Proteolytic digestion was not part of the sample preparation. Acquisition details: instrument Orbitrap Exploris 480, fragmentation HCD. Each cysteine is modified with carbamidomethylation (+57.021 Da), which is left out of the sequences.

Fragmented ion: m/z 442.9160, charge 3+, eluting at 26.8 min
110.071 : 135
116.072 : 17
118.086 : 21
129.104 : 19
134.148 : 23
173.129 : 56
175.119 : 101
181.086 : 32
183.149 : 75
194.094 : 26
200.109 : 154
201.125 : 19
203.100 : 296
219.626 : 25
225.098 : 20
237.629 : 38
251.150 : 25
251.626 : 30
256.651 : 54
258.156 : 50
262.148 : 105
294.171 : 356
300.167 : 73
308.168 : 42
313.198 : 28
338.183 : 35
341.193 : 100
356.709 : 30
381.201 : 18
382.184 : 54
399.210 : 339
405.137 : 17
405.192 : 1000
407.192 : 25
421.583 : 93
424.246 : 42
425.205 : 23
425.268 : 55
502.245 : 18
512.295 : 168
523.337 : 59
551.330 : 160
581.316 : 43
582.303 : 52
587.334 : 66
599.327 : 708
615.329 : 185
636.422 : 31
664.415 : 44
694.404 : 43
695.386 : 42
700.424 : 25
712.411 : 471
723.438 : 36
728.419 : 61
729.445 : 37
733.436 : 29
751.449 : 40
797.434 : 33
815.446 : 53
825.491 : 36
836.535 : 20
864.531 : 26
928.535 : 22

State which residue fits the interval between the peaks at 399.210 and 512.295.
The gap comes to 113.085. The residue that fits is leucine or isoleucine (L/I), residue mass 113.084.

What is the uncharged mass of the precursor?
1325.726 Da, the result of (m/z minus 1.00728) times 3.

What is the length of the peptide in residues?
The peptide is 11 residues long.

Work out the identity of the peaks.
m/z 175.119: y1
m/z 262.148: y2
m/z 399.210: y3
m/z 200.109: y3^2
m/z 512.295: y4
m/z 256.651: y4^2
m/z 599.327: y5
m/z 300.167: y5^2
m/z 712.411: y6
m/z 356.709: y6^2
m/z 825.491: y7
m/z 258.156: b2
m/z 405.192: b3
m/z 203.100: b3^2
m/z 502.245: b4
m/z 251.626: b4^2
m/z 615.329: b5
m/z 308.168: b5^2
m/z 728.419: b6
m/z 815.446: b7
m/z 928.535: b8
m/z 381.201: y3-H2O
m/z 382.184: y3-NH3
m/z 581.316: y5-H2O
m/z 582.303: y5-NH3
m/z 694.404: y6-H2O
m/z 695.386: y6-NH3
m/z 341.193: b3-CH4SO
m/z 194.094: b3-H2O^2
m/z 551.330: b5-CH4SO
m/z 664.415: b6-CH4SO
m/z 751.449: b7-CH4SO
m/z 797.434: b7-H2O
m/z 864.531: b8-CH4SO
m/z 587.334: a5
m/z 421.583: precursor-CH4SO^3
m/z 173.129: internal LS-CO
m/z 201.125: internal LS
m/z 225.098: internal HS
m/z 251.150: internal LH
m/z 338.183: internal SLH
m/z 110.071: Imm-H

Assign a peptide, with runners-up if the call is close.
RTM[Oxidation]PLLSLHSR
How sure: 0.99
Could also be: nothing close

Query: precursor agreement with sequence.
The calculated value is m/z 442.9152, and the resulting error is +1.8 ppm.

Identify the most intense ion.
m/z 405.192 corresponds to b3, i.e. the first 3 residues (RTM), charge 1+.

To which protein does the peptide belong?
Ornithine decarboxylase antizyme 1 (OAZ1, P54368), residues 32 to 42.

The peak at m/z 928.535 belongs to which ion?
The signal at m/z 928.535 is annotated b8: the first 8 residues (RTMPLLSL), charge 1+.